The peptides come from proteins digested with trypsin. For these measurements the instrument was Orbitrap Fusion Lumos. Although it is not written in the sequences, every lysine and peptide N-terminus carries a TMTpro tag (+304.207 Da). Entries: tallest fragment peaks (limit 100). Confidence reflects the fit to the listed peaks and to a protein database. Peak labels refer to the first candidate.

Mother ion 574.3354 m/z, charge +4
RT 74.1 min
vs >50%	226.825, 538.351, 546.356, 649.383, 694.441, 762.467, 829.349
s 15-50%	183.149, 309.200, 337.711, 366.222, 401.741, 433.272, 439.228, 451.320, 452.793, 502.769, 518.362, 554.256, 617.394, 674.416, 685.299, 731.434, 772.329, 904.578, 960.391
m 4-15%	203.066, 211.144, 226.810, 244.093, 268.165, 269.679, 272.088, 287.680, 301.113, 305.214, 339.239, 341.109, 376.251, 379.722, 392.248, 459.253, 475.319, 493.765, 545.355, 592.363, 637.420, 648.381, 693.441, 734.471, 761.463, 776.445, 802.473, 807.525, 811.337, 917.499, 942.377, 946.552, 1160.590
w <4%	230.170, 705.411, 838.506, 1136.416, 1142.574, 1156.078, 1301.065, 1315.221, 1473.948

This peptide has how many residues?
A total of 19 residues.

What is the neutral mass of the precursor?
2293.312 Da [(m/z − 1.00728) × 4].

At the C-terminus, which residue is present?
Lysine [K].

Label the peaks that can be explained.
451.320  y1 +K
538.351  y2 +S
269.679  y2^2
637.420  y3 +V
694.441  y4 +G
807.525  y5 +I
904.578  y6 +P
452.793  y6^2
376.251  b1 +A
433.272  b2 +G
546.356  b3 +I
617.394  b4 +A
674.416  b5 +G
731.434  b6 +G
802.473  b7 +A
917.499  b8 +D
1160.590  b11-18
518.362  a3
183.149  internal LP-28
203.066  internal DS
211.144  internal LP
244.093  internal GAD
268.165  internal PIG
301.113  internal GGAD
305.214  whole tag

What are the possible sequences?
1. AGIAGGADSSSVLPIGVSK	99%
Another precursor seems to contribute: SISGLMGSMDYTR (3+), giving y3 439.228, y4 554.256, b3 592.363, b4 649.383, y5 685.299, b5 762.467, y6 772.329, y7 829.349, y8 960.391